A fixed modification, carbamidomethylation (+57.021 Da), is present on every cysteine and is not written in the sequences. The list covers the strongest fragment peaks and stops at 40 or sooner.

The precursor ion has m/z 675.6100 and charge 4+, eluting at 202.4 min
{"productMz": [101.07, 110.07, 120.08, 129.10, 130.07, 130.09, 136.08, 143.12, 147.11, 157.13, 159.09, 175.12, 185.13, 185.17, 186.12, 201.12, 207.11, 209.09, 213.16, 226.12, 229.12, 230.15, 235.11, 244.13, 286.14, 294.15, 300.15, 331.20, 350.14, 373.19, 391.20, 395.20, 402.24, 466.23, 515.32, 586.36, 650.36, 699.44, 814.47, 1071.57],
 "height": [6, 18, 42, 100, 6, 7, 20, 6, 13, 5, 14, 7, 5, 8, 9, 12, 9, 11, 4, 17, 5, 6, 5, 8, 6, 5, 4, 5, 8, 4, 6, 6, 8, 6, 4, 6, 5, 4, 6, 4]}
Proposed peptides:
#1 DKFSFDLGKGEVIKAWDIAIATM(ox)K (0.90)
Modified residues: oxidation on M23; Cleavages seen: 7 of 23; Taxon: Homo sapiens; Precursor neutral mass: 2698.411 Da; Residues whose order the peaks leave open: D1-K2, S4-I18, A19-I20
Ion assignments: 147.11 [y1], 294.15 [y2], 395.20 [y3], 466.23 [y4], 650.36 [y6], 244.13 [b2], 391.20 [b3], 129.10 [y1-H2O], 130.09 [y1-NH3], 230.15 [y2-CH4SO], 331.20 [y3-CH4SO], 402.24 [y4-CH4SO], 515.32 [y5-CH4SO], 586.36 [y6-CH4SO], 699.44 [y7-CH4SO], 226.12 [b2-H2O], 373.19 [b3-H2O], 286.14 [int DLG], 300.15 [int DIA], 350.14 [int SFD], 120.08 [immonium F], 159.09 [immonium W]

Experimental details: Source species: Homo sapiens. Sample details: strain: HUVEC (primary human umbilical vein endothelial cells); material: endothelial cells; extract: cytoplasmic protein fraction; treatment: untreated control; method: Q Exactive, data-dependent acquisition, label-free. The digestion used trypsin. Peptide fragmentation: HCD.